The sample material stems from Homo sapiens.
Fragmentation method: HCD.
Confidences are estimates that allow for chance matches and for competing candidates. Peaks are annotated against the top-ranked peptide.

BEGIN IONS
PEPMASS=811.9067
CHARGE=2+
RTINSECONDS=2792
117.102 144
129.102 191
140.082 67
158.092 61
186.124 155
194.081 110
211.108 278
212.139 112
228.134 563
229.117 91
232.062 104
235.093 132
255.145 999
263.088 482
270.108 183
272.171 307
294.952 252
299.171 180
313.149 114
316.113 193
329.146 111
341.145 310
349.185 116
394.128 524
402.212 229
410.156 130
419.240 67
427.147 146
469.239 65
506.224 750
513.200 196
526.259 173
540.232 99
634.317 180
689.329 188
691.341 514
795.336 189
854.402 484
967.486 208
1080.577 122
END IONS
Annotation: 506.22 y5 | 634.32 y6 +K | 691.34 y7 +G | 854.40 y8 +Y | 967.49 y9 +L | 1080.58 y10 +L | 228.13 b2 +VQ | 299.17 b3 +A | 211.11 b2-NH3 | 270.11 internal-PDG | 316.11 internal-AED | 329.15 internal-QAE | 341.15 internal-PDGA | 349.19 internal-YGK
Suggested sequence: VQAEDLLYGKPDGAF
Chance of being right: 0.99
Modifications: none
Molecular formula: C74H111N17O24
Cleavages seen: 8 of 14
Protein match: Phosphatidylinositol 3-kinase regulatory subunit gamma (PIK3R3, Q92569)
Position in protein: 366-380
Order taken from the database: V1-Q2, E4-D5, P11-F15